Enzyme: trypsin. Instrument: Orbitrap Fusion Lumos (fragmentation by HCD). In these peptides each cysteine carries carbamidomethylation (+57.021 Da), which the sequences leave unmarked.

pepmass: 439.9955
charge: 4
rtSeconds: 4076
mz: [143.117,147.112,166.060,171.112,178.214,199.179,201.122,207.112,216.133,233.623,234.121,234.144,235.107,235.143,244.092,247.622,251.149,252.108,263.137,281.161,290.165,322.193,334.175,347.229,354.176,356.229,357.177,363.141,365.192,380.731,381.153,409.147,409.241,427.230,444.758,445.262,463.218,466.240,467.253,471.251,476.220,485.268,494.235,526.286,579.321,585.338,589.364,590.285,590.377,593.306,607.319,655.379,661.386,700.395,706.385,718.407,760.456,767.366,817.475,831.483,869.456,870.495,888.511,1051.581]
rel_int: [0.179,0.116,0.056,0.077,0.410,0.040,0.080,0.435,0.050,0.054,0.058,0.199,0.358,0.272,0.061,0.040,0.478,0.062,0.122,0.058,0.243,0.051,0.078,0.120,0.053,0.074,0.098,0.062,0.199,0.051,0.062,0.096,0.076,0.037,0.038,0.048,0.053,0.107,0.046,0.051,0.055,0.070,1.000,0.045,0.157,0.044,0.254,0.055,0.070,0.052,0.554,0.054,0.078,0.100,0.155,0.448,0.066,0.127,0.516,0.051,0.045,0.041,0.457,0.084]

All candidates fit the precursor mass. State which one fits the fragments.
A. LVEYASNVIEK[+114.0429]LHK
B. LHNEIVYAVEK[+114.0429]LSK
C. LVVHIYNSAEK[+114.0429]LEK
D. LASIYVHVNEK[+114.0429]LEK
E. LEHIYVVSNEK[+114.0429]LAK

Final answer: B, LHNEIVYAVEK[+114.0429]LSK. b and y ions with a match: 1 for A, 18 for B, 1 for C, 1 for D and 2 for E.

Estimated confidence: near certain, 99%
Annotation: 147.112: y1 | 234.144: y2 | 347.229: y3 | 589.364: y4 | 718.407: y5 | 817.475: y6 | 409.241: y6^2+ | 888.511: y7 | 444.758: y7^2+ | 1051.581: y8 | 526.286: y8^2+ | 251.149: b2 | 365.192: b3 | 494.235: b4 | 247.622: b4^2+ | 607.319: b5 | 706.385: b6 | 869.456: b7 | 216.133: y2-18 | 700.395: y5-18 | 870.495: y7-18 | 476.220: b4-18 | 590.285: b5-17 | 466.240: a4 | 579.321: a5 | 143.117: internal AV-28 | 171.112: internal AV | 201.122: internal LS | 207.112: internal YA-28 | 235.107: internal YA | 235.143: internal VY-28 | 244.092: internal NE | 252.108: internal HN | 263.137: internal VY | 334.175: internal VYA | 356.229: internal K[+114.0429]L | 357.177: internal NEI | 363.141: internal HNE-18 | 381.153: internal HNE | 463.218: internal YAVE | 471.251: internal VEK[+114.0429] | 485.268: internal EK[+114.0429]L